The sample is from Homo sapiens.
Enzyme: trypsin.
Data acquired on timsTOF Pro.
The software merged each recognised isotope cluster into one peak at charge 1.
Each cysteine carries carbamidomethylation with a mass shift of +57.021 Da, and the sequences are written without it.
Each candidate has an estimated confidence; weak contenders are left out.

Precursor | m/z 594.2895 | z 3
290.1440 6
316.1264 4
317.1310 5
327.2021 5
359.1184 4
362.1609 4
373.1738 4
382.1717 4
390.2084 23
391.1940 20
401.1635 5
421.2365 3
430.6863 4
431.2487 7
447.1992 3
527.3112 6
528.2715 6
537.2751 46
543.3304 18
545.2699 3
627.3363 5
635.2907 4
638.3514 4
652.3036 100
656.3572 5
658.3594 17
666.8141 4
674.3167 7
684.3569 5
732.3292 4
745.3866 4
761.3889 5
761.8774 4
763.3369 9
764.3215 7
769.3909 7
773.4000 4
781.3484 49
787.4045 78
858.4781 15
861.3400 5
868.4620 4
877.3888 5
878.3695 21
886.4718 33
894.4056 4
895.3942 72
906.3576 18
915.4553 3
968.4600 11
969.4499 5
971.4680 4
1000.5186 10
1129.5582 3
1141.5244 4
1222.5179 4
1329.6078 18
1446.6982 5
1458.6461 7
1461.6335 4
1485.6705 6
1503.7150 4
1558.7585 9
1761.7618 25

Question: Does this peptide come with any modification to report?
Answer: Yes. Mods: deamidation on Q10.

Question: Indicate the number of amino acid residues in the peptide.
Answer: 15 residues in total.

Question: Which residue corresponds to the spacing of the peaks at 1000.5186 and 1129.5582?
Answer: Here the gap is 129.0396, a match for glutamine (Q) with deamidation with its residue mass of 129.0426.

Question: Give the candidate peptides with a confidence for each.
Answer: MKGLIDEVNQ[Deamidated]DFTNR - 0.99

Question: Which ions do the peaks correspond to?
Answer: 359.1184: int NQ[Deamidated]D | 382.1717: y6-18^2 | 390.2084: y3 | 537.2751: y4 | 543.3304: b5 | 635.2907: y5-17 | 652.3036: y5 | 658.3594: b6 | 763.3369: y6-18 | 764.3215: y6-17 | 769.3909: b7-18 | 781.3484: y6 | 787.4045: b7 | 858.4781: a8 | 868.4620: b8-18 | 877.3888: y7-18 | 878.3695: y7-17 | 886.4718: b8 | 895.3942: y7 | 1000.5186: b9 | 1129.5582: b10 | 1446.6982: y12-18 | 1503.7150: y13-18